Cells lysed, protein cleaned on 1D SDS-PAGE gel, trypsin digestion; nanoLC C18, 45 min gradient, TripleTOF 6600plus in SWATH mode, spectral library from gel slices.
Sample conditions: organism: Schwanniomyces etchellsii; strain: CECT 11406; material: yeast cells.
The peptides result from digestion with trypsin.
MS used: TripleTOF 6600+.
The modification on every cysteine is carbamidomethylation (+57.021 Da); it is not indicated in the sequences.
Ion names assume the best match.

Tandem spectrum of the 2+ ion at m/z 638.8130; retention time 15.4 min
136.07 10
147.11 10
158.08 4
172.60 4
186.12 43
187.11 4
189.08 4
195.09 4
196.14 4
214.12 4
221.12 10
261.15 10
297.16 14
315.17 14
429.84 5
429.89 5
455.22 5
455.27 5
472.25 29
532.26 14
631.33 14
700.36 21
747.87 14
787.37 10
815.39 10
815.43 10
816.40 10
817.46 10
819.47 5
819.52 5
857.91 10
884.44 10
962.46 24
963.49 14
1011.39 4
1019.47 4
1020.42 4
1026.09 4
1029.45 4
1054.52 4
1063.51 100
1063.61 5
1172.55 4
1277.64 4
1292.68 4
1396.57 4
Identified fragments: y1 147.11, a2 186.12, b2 214.12, y2 261.15, b3-18 297.16, b3 315.17, y4-17 455.22, y4 472.25, y9(2+) 532.26, y6 700.36, b7-18 787.37, y7 815.39, y8 962.46, y9 1063.51
Match: NVTFDVEPNNK
Confidence: very strong, 99%
Other contenders: none in contention
Modified residues: none; Formula: C55H85N15O20; Precursor error: +1.5 ppm; Backbone bonds with an ion: 7 of 10; Measured neutral mass: 1275.611 Da; Stretches of unproven order: N1-V2, V6-E7, P8-N9